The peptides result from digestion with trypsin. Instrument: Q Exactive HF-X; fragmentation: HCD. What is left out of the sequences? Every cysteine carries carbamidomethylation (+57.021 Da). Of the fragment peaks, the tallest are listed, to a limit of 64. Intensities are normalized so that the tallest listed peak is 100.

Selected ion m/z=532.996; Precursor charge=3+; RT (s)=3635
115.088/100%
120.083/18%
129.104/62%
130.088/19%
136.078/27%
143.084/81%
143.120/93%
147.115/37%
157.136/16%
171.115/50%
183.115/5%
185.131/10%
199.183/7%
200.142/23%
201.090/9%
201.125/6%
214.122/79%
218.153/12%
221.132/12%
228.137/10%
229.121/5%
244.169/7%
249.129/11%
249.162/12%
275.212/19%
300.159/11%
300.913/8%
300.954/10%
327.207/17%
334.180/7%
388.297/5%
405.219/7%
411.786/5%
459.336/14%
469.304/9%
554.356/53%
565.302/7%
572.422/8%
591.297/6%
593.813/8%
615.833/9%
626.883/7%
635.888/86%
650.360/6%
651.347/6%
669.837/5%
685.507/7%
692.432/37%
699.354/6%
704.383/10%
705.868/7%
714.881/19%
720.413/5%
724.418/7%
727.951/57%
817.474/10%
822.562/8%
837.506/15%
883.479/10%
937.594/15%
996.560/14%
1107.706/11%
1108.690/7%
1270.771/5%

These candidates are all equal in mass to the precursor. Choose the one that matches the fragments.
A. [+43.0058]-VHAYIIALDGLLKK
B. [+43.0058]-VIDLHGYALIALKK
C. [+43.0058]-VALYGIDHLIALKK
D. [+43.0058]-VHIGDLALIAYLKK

C
b and y ions matched: 5 for A, 8 for B, 19 for C and 5 for D.

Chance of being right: 0.85
Peak annotations: 115.088 a1; 129.104 y1-H2O; 130.088 y1-NH3; 136.078 immonium Y; 143.084 b1; 143.120 internal GI-CO; 147.115 y1; 157.136 internal AL-CO; 171.115 internal GI; 185.131 internal AL; 201.125 internal ID-CO; 214.122 b2; 229.121 internal ID; 275.212 y2; 327.207 b3; 334.180 internal LYG; 388.297 y3; 405.219 internal ALYG; 411.786 y7²⁺; 459.336 y4; 469.304 y8²⁺; 554.356 y10²⁺; 572.422 y5; 626.883 y11-H2O²⁺; 635.888 y11²⁺; 685.507 y6; 692.432 y12²⁺; 727.951 y13²⁺; 822.562 y7; 937.594 y8; 1107.706 y10; 1270.771 y11